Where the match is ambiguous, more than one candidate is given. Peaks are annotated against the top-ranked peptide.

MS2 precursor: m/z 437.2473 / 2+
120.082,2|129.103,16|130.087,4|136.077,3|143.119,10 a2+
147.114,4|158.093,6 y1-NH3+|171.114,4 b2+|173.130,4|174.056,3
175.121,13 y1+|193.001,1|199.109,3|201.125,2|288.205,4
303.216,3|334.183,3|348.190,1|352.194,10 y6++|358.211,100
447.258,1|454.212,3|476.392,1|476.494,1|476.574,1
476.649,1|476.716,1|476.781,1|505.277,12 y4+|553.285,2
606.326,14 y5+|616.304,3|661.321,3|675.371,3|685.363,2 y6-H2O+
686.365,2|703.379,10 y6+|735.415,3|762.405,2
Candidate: GLPTTTQR
Est. probability: 0.99
Calculated mass: 872.4716 Da
Share of listed intensity explained: 31%
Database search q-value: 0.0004
Residues whose order the peaks leave open: G1-L2, T5-Q7

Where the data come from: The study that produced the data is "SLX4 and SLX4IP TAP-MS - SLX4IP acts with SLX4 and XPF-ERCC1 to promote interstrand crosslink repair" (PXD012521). The material is from Homo sapiens. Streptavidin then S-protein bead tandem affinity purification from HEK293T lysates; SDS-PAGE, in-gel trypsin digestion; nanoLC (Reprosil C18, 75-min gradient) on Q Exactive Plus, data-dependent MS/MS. Recorded for this sample: strain: HEK293T; material: cells; genotype: stable expression of C-terminal SFB-tagged SLX4IP; treatment: mitomycin C; dose: 100 ng/ml; time: 24 h; extract: tandem affinity purification (streptavidin and S-protein beads). Cleavage enzyme: trypsin. Peptide fragmentation: HCD.